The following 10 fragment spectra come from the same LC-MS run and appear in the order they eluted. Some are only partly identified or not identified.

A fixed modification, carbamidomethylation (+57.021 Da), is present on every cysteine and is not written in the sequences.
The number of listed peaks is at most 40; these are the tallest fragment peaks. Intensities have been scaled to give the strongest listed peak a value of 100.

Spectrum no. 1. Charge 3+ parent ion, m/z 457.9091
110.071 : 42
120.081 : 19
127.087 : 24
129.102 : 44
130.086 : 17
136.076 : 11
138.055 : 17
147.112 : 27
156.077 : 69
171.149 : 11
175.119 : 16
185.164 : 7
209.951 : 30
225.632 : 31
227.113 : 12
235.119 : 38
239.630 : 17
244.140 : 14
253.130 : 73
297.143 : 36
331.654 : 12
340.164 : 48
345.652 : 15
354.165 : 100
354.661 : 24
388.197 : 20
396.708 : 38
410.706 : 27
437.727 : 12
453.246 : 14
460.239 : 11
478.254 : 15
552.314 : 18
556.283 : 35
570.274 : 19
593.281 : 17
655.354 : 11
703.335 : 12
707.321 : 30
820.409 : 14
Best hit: SRPHDNIVISPH (very strong, 99%)
Chemical formula: C59H94N20O18
Explained intensity: 62%
Observed mass: 1370.705 Da
Labelled peaks: 156.077 (y(1)), 253.130 (y(2)), 340.164 (y(3)), 453.246 (y(4)), 552.314 (y(5)), 244.140 (b(2)), 478.254 (b(4)), 239.630 (b(4)^2), 593.281 (b(5)), 297.143 (b(5)^2), 707.321 (b(6)), 354.165 (b(6)^2), 820.409 (b(7)), 410.706 (b(7)^2), 460.239 (b(8)^2), 235.119 (y(2)-18), 556.283 (y(10)-17^2), 227.113 (b(2)-17), 345.652 (b(6)-17^2), 110.071 (Imm-H)

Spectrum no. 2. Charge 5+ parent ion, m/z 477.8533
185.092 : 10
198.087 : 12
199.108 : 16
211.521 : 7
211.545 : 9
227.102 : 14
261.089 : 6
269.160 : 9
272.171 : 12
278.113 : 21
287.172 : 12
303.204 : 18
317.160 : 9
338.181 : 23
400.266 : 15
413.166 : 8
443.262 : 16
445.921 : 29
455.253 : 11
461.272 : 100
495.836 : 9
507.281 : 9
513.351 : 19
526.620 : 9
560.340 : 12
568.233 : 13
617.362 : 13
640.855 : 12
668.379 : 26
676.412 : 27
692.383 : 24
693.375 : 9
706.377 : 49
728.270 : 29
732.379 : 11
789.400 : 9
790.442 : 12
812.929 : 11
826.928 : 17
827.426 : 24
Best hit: TTTRPTRPKPSGMPSGN[Deamidated]GVGTGVK at M+1 (strong, 90%)
Chemical formula: C99H170N32O34S
Explained intensity: 42%
Observed mass: 2384.230 Da (M+1 peak)
Labelled peaks: 303.204 (y(3)), 461.272 (y(5)), 560.340 (y(6)), 617.362 (y(7)), 732.379 (y(8)), 789.400 (y(9)), 640.855 (b(12)^2), 706.377 (b(13)^2), 826.928 (b(16)^2), 443.262 (y(5)-18), 185.092 (b(2)-18), 827.426 (b(16)^2+i)

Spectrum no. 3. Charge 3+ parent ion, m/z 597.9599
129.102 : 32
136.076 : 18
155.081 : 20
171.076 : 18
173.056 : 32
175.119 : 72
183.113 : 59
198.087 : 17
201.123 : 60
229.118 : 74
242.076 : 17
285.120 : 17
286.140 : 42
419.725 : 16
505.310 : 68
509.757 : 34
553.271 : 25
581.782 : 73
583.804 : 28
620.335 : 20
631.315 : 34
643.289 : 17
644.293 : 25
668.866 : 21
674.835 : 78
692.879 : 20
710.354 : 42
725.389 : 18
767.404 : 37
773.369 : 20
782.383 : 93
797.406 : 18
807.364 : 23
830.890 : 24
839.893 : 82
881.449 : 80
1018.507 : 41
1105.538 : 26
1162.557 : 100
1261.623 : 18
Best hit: LDGSASVGSHNFDTTKR (very strong, 99%)
Chemical formula: C74H118N24O28
Explained intensity: 75%
Observed mass: 1790.858 Da
Labelled peaks: 175.119 (y(1)), 505.310 (y(4)), 620.335 (y(5)), 767.404 (y(6)), 881.449 (y(7)), 1018.507 (y(8)), 509.757 (y(8)^2), 1105.538 (y(9)), 553.271 (y(9)^2), 1162.557 (y(10)), 581.782 (y(10)^2), 1261.623 (y(11)), 631.315 (y(11)^2), 674.835 (y(12)^2), 710.354 (y(13)^2), 782.383 (y(15)^2), 839.893 (y(16)^2), 229.118 (b(2)), 286.140 (b(3)), 773.369 (y(15)-18^2), 830.890 (y(16)-18^2), 201.123 (a(2)), 173.056 (internal-DG)

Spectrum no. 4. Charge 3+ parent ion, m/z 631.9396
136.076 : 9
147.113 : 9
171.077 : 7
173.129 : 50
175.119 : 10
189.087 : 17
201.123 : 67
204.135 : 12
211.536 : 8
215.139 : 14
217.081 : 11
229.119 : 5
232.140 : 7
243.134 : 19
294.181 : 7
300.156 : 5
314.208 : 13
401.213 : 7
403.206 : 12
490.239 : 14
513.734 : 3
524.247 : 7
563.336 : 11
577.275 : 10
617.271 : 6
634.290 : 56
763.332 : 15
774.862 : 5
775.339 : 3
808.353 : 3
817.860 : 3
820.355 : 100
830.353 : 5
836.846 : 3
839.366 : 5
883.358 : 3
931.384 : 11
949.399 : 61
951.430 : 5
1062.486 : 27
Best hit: unidentified
Observed mass: 1892.797 Da

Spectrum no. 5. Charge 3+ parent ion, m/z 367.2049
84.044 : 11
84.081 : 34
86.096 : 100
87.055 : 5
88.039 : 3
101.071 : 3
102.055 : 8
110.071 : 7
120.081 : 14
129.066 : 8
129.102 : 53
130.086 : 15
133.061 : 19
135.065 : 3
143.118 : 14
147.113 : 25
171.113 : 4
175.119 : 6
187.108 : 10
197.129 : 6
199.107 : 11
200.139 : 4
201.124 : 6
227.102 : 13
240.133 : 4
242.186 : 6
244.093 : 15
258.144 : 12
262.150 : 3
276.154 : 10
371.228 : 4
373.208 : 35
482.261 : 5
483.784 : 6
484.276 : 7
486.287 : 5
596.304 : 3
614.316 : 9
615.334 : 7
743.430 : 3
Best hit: N[Deamidated]QLKELPEK (strong, 85%) or NQ[Deamidated]LKELPEK (very weak, 15%)
The site of the modification is ambiguous.
Chemical formula: C48H82N12O17
Explained intensity: 79%
Observed mass: 1098.593 Da
Labelled peaks (top candidate): 147.113 (y(1)), 276.154 (y(2)), 373.208 (y(3)), 187.108 (y(3)^2), 486.287 (y(4)), 615.334 (y(5)), 743.430 (y(6)), 244.093 (b(2)), 614.316 (b(5)), 129.102 (y(1)-18), 130.086 (y(1)-17), 258.144 (y(2)-18), 483.784 (y(8)-18^2), 484.276 (y(8)-17^2), 596.304 (b(5)-18), 88.039 (a(1)), 199.107 (internal-PE-28), 227.102 (internal-PE), 242.186 (internal-LK), 371.228 (internal-LKE), 84.044 (Imm-E-18), 84.081 (Imm-K-17), 86.096 (Imm-L/I), 101.071 (Imm-Q), 102.055 (Imm-E)

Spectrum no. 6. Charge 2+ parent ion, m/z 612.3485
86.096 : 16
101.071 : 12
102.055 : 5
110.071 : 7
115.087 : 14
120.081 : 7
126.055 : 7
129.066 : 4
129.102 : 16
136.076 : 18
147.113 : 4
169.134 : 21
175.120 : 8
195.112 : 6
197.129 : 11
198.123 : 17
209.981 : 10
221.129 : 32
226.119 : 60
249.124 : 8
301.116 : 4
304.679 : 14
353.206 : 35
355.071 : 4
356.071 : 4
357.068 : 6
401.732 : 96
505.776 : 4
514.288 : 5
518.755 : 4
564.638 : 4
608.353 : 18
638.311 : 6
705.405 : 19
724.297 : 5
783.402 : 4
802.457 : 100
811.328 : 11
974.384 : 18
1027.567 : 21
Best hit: PVPQPPPAAPPR (strong, 85%)
Chemical formula: C57H90N16O14
Explained intensity: 67%
Observed mass: 1222.682 Da
Labelled peaks: 175.120 (y(1)), 608.353 (y(6)), 304.679 (y(6)^2), 705.405 (y(7)), 353.206 (y(7)^2), 802.457 (y(8)), 401.732 (y(8)^2), 1027.567 (y(10)), 514.288 (y(10)^2), 197.129 (b(2)), 505.776 (y(10)-17^2), 169.134 (a(2)), 195.112 (internal-PP), 198.123 (internal-PQ-28), 226.119 (internal-PQ), 101.071 (Imm-Q)

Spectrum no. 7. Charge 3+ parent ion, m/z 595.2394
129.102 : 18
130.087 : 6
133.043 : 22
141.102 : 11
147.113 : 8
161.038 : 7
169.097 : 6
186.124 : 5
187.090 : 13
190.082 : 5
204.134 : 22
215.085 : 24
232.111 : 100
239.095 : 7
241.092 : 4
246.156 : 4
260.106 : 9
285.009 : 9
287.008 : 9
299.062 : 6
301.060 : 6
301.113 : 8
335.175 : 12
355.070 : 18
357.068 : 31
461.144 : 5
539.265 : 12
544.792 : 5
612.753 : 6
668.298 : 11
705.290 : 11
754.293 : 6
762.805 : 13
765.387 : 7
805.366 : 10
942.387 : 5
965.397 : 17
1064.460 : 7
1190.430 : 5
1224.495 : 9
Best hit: CVN[Deamidated]GQCVCHEGFMGK (very strong, 98%)
Chemical formula: C71H110N22O24S4
Explained intensity: 61%
Observed mass: 1782.696 Da
Labelled peaks: 147.113 (y(1)), 204.134 (y(2)), 335.175 (y(3)), 539.265 (y(5)), 805.366 (y(7)), 965.397 (y(8)), 1064.460 (y(9)), 1224.495 (y(10)), 612.753 (y(10)^2), 705.290 (y(12)^2), 762.805 (y(13)^2), 260.106 (b(2)), 129.102 (y(1)-18), 130.087 (y(1)-17), 186.124 (y(2)-18), 754.293 (y(13)-17^2), 133.043 (a(1)), 232.111 (a(2)), 301.113 (internal-N[Deamidated]GQ), 461.144 (internal-N[Deamidated]GQC)

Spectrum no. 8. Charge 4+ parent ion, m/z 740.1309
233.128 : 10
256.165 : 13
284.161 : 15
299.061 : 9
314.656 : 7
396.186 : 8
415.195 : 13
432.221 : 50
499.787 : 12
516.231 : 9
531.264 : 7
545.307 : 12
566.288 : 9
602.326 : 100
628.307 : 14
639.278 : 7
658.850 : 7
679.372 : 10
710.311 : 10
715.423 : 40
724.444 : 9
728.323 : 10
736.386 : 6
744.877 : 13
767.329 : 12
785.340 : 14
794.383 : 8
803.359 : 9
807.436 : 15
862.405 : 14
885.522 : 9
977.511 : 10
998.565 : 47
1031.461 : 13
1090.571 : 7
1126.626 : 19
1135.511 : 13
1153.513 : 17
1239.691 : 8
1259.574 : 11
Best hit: GPSGEAGTAGPP[Oxidation]GTP[Oxidation]GPQGLLGAP[Oxidation]GILGLP[Oxidation]GSR (very weak, 35%)
Observed mass: 2956.494 Da
Labelled peaks: 432.221 (y(4)), 545.307 (y(5)), 602.326 (y(6)), 885.522 (y(9)), 998.565 (y(10)), 499.787 (y(10)^2), 1126.626 (y(12)), 728.323 (b(9)), 785.340 (b(10)), 1153.513 (b(14)), 415.195 (y(4)-17), 639.278 (b(8)-18), 710.311 (b(9)-18), 767.329 (b(10)-18), 1135.511 (b(14)-18), 284.161 (internal-P[Oxidation]GI), 396.186 (internal-P[Oxidation]GPQ)

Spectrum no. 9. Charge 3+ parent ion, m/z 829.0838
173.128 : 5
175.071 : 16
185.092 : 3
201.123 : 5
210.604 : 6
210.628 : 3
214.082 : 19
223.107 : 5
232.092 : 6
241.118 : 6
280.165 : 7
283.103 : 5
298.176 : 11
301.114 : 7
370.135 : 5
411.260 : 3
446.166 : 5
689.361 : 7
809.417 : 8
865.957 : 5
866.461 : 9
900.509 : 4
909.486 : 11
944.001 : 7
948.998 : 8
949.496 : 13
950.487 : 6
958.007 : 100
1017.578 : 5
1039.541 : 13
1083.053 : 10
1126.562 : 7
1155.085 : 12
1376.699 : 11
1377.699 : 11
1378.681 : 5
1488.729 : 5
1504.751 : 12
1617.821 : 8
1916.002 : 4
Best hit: STTAFSATVLNVTCLSCLPRER at M+2 (weak, 60%)
Observed mass: 2484.230 Da (M+2 peak)
Labelled peaks: 1504.751 (y(12)), 1617.821 (y(13)), 809.417 (y(13)^2), 909.486 (y(15)^2), 1155.085 (b(21)^2)

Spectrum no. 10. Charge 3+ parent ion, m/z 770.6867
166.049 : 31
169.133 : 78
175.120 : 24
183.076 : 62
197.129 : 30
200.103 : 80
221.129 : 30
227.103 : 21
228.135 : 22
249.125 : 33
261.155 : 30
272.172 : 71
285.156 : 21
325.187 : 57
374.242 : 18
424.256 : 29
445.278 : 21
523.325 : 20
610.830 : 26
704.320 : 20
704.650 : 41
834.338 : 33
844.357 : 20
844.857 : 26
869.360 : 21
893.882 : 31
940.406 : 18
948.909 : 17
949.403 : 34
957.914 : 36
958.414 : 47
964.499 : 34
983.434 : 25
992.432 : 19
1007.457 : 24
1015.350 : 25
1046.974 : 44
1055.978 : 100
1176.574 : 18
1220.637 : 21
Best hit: AQPVQVAEGSEPDGFWEALGGK with a potassium ion in place of a proton (+37.956 Da); the site is not settled (weak, 40%)
Observed mass: 2309.038 Da
Labelled peaks: 261.155 (y(3)), 374.242 (y(4)), 445.278 (y(5)), 964.499 (y(9)), 1176.574 (y(11)), 844.357 (y(16)^2), 893.882 (y(17)^2), 957.914 (y(18)^2), 1007.457 (y(19)^2), 1055.978 (y(20)^2), 704.320 (y(20)^3), 200.103 (b(2)), 948.909 (y(18)-18^2), 949.403 (y(18)-17^2), 1046.974 (y(20)-18^2), 183.076 (b(2)-17), 169.133 (internal-PV-28), 197.129 (internal-PV), 227.103 (internal-EP), 228.135 (internal-VQ), 325.187 (internal-QPV), 424.256 (internal-PVQV), 704.650 (y(20)^3+i), 844.857 (y(16)^2+i), 958.414 (y(18)^2+i)

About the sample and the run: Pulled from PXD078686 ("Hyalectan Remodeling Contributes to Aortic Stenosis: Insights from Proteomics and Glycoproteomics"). Sample source (organism): Homo sapiens. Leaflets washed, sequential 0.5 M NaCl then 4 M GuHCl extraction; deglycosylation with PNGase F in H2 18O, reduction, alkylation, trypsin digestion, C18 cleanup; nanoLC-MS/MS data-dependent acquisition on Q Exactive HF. Experimental condition: material: aortic valve leaflet; extract: 4 M guanidine hydrochloride extract (core matrisome), deglycosylated. Enzymatic digestion was performed using trypsin. Run on Q Exactive HF, fragmented with HCD.